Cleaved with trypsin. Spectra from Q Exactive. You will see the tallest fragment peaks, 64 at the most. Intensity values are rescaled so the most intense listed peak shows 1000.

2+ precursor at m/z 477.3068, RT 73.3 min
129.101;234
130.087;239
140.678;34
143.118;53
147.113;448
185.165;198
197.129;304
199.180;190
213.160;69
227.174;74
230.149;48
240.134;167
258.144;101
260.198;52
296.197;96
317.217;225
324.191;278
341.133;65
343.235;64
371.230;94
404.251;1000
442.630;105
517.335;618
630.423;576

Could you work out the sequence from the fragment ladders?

The precursor m/z of 477.3068 at charge 2+ translates to a neutral mass of 952.599 Da.

The y ions, taken from the C-terminus, build up from water plus a proton (19.018):
y1 147.113: +128.095 = K
y2 260.198: +113.085 = L/I
y3 317.217: +57.019 = G
y4 404.251: +87.034 = S
y5 517.335: +113.084 = L/I
y6 630.423: +113.088 = L/I
From: last y ion; to: whole peptide (MH+); difference: 323.18 = a gap of unknown composition

Together the steps give {323.18}LLSGLK, with each open stretch written as its mass. L is written for L/I.

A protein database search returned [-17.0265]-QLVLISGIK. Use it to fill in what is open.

323.18 Da is [-17.0265]-QLV, whose residues add up to 323.185.
The peptide's calculated mass is 952.596 Da.

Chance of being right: 99%
Interpreted peaks:
y4 404.251
y5 517.335
y6 630.423
y1 147.113
a2 197.129
b3 324.191
y1-NH3 130.087
y1-H2O 129.101
y3 317.217
LV-CO internal 185.165
LI-CO internal 199.180
ISG-H2O internal 240.134
ISG internal 258.144
a3 296.197
LISG internal 371.230
LI internal 227.174
LV internal 213.160
y2 260.198